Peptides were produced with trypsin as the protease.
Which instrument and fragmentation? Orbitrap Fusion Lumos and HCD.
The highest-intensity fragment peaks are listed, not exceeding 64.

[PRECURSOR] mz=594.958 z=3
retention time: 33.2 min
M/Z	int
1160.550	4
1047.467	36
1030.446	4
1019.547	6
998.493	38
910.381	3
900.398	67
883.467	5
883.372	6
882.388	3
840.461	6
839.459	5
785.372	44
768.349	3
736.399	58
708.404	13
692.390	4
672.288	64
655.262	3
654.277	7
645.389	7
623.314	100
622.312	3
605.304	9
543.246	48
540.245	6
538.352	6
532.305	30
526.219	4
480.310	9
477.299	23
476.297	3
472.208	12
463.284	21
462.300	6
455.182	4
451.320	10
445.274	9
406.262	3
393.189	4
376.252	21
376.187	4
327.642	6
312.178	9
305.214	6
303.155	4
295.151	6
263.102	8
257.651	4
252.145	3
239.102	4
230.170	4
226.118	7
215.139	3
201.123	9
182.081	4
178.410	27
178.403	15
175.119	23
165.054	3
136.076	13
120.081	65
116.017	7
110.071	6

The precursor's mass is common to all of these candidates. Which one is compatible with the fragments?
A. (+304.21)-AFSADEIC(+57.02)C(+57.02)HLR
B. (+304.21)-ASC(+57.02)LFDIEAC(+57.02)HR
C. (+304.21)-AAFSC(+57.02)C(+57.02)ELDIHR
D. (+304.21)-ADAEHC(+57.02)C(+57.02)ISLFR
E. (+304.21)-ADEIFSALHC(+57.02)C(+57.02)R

The answer is B. Matching b and y ions: 2 for A, 16 for B, 3 for C, 2 for D and 2 for E.

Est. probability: 99%
Marked peaks: H immonium 110.071, F immonium 120.081, y1 175.119, int FD 263.102, y2-NH3 295.151, intact tag 305.214, y2 312.178, y5-H2O++ 327.642, int LFD 376.187, b1 376.252, y6++ 393.189, b2-H2O 445.274, y3-NH3 455.182, b2 463.284, y3 472.208, y4-NH3 526.219, y4 543.246, b3-H2O 605.304, b3 623.314, y5-H2O 654.277, y5-NH3 655.262, y5 672.288, a4 708.404, b4 736.399, y6-NH3 768.349, y6 785.372, y7-H2O 882.388, y7-NH3 883.372, b5 883.467, y7 900.398, b6 998.493, y8-NH3 1030.446, y8 1047.467, y9 1160.550